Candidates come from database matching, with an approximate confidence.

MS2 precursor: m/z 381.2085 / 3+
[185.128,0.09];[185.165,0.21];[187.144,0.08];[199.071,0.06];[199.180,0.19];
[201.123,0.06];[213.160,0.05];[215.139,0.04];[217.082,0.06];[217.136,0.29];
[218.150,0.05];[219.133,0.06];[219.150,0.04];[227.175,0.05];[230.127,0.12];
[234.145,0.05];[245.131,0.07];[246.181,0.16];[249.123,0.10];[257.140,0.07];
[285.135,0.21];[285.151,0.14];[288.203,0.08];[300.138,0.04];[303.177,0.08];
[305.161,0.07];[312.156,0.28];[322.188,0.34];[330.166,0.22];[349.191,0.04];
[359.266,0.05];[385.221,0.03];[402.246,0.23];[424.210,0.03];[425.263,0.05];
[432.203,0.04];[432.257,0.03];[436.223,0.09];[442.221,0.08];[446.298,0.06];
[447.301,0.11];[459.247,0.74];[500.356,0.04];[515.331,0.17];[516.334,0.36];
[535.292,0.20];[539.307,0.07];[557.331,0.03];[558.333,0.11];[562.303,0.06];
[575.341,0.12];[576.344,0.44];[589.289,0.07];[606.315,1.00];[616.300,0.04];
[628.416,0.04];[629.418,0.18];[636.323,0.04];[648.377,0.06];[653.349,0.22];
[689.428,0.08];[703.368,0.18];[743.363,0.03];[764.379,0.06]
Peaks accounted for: 288.203 = y2 +LR; 425.263 = y3 +H; 539.307 = y4 +N; 653.349 = y5 +N; 213.160 = b2 +LV; 636.323 = y5-17; 764.379 = y6-18; 185.165 = a2
Best hit: LVFENNHLR
Match confidence: highly likely
PTMs: none; Chemical formula: C51H80N16O14; Cleavages seen: 5 of 8; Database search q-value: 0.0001; Organism: Saccharomyces cerevisiae; Order not fixed by the main ion series: L1-V2, F3-E4, L8-R9

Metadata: Biological source: Saccharomyces cerevisiae. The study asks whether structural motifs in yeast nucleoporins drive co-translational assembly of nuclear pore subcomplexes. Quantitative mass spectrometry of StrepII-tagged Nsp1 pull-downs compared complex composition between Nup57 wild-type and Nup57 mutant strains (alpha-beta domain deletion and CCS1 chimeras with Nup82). Recorded for this sample: material: affinity pull-down eluate. The protease here was trypsin. Acquisition was done on Orbitrap Fusion Lumos. The software merged each recognised isotope cluster into one peak at charge 1.